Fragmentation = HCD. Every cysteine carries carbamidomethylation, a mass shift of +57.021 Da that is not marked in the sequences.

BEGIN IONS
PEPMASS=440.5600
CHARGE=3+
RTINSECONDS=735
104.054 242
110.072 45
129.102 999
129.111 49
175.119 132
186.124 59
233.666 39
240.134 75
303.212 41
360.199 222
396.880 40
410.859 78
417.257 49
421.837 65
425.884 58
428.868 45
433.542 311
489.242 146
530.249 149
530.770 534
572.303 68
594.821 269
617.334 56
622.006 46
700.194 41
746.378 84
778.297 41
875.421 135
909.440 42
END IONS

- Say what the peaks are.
  175.119: y1; 360.199: y4; 489.242: y5; 617.334: y6; 746.378: y7; 875.421: y8; 530.770: y10++; 594.821: y11++; 396.880: y11+++; 186.124: KG internal; 104.054: imm(M)

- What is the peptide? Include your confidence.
  MKGKEEKEGGAR
Match confidence: strong, 90%
Competing matches: none found